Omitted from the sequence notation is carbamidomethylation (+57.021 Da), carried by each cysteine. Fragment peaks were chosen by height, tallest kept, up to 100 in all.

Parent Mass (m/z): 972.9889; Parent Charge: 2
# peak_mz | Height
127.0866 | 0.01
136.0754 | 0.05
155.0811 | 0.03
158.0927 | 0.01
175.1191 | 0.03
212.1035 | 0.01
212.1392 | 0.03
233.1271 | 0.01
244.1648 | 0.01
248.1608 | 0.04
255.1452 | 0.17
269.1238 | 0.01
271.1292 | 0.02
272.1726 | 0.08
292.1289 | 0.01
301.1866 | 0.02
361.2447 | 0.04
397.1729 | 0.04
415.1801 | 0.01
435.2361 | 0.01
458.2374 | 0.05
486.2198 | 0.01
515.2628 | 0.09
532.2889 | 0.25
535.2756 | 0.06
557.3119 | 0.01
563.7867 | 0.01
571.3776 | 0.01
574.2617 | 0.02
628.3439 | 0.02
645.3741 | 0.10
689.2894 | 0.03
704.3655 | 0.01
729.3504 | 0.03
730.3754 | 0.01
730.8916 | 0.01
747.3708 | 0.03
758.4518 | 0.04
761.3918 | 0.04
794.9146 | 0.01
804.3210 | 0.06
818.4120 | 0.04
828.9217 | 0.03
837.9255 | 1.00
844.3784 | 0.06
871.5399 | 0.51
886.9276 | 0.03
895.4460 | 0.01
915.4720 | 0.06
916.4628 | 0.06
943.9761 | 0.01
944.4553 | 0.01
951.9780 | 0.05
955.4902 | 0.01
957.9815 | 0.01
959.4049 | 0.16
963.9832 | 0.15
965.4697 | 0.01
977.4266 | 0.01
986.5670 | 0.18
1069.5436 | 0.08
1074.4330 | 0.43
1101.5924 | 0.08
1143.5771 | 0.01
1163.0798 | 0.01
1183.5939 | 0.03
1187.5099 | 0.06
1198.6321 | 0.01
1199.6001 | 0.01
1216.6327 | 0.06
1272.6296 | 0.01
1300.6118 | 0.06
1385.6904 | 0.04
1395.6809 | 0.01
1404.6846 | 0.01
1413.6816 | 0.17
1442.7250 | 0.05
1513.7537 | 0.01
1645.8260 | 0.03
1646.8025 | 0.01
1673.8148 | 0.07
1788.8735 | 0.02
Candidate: [+42.0106]-LDSGASRDDDLLLPYPR
Conf.: confident, 99%
Close rivals: none in contention
PTMs: acetylation on the N-terminus
Elemental formula: C84H133N23O30
Mass error: +2.2 ppm
Protein: N-acetylglucosamine-1-phosphodiester alpha-N-acetylglucosaminidase (NAGPA, Q9UK23)
Position in protein: 26-42
Neutral mass: 1943.963 Da
Residues whose order the peaks leave open: S3-G4, S6-R7
Annotation:
136.0754: immonium Y
158.0927: y1-17
175.1191: y1
255.1452: y2-17
271.1292: b2
272.1726: y2
397.1729: b4-18
415.1801: b4
435.2361: y3
486.2198: b5
515.2628: y4-17
532.2889: y4
628.3439: y5-17
645.3741: y5
729.3504: b7
730.3754: y12(2+)
747.3708: b14-17(2+)
758.4518: y6
828.9217: y15-18(2+)
837.9255: y15(2+)
844.3784: b8
871.5399: y7
886.9276: y16-17(2+)
895.4460: y16(2+)
959.4049: b9
963.9832: parent-18(2+)
986.5670: y8
1074.4330: b10
1101.5924: y9
1187.5099: b11
1199.6001: y10-17
1216.6327: y10
1300.6118: b12
1385.6904: a13
1395.6809: b13-18
1413.6816: b13
1442.7250: y12-17
1513.7537: y13-17
1673.8148: b15

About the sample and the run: Sample organism: Homo sapiens. Frag. method: HCD.